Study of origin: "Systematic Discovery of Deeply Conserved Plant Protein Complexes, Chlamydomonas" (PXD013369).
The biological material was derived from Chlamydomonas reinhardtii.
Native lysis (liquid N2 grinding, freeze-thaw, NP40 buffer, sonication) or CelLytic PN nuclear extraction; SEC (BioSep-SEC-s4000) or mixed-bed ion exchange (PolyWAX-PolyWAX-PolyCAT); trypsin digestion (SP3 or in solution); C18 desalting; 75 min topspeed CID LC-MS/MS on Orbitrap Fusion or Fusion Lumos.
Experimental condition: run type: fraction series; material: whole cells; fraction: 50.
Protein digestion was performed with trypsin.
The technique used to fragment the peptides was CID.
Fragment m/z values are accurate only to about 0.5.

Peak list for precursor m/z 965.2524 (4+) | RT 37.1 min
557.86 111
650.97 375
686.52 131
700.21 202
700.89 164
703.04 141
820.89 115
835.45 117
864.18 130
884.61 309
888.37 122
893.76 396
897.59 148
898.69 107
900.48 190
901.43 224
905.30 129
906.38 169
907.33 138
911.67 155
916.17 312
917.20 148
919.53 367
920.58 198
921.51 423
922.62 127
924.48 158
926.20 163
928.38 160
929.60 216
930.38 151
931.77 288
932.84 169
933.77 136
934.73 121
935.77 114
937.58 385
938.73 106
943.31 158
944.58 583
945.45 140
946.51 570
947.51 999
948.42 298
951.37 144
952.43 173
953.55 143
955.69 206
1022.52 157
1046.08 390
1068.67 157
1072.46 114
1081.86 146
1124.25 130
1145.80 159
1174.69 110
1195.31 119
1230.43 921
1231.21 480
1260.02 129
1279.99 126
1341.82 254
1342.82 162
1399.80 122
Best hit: AREHVIEAHAADVPAEAPAEAPGVKPPPPEGVELPPGR
Assignment confidence: very likely, 90%
Could also be: none found
Calculated monoisotopic mass: 3856.9860 Da
Error: -1.4 ppm
Intensity explained: 26%
Measured neutral mass: 3856.980 Da
Peak annotations: 557.86 (b10++), 650.97 (b12++), 835.45 (b7+), 884.61 (b17++), 897.59 (y18++), 906.38 (b8+), 1046.08 (y21++), 1068.67 (b21++), 1081.86 (y22++), 1145.80 (b23++), 1195.31 (b24++), 1230.43 (y25++), 1279.99 (y26++), 1341.82 (y13+), 1342.82 (y13+ isotope), 1399.80 (b13+)